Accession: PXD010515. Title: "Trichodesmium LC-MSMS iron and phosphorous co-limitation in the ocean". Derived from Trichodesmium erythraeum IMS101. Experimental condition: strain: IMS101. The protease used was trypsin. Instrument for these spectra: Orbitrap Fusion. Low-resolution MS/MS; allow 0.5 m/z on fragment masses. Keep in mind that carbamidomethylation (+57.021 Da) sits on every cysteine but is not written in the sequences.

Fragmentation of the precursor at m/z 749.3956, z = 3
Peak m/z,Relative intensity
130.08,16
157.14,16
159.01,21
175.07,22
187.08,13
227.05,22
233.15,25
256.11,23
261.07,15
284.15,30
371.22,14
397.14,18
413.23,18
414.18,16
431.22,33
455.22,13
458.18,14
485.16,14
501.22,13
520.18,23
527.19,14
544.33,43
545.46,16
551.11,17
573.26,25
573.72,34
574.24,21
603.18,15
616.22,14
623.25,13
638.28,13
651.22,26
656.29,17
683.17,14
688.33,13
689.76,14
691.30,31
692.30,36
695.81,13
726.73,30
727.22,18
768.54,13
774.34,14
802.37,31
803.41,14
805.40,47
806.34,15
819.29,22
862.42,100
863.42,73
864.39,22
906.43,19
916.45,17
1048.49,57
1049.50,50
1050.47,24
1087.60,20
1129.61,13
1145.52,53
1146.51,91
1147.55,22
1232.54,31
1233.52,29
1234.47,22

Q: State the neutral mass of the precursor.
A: A neutral mass of 2245.165 Da follows from (m/z − 1.00728) × 3.

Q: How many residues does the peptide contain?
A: 19 residues long.

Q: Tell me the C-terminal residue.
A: The residue is arginine (R).

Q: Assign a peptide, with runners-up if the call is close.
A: FLQQDLGLVSPWGNFLQQR, 99%

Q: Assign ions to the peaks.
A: imm. W (159.01) | y1 (175.07) | a2 (233.15) | b2 (261.07) | b3-H2O (371.22) | y3-H2O (413.23) | y3 (431.22) | y4 (544.33) | y4+i (545.46) | y9(2+) (573.72) | y5 (691.30) | a7 (774.34) | b7 (802.37) | b7+i (803.41) | y6 (805.40) | y6+i (806.34) | y7 (862.42) | y8 (1048.49) | y9 (1145.52) | y10 (1232.54) | y10+i (1233.52)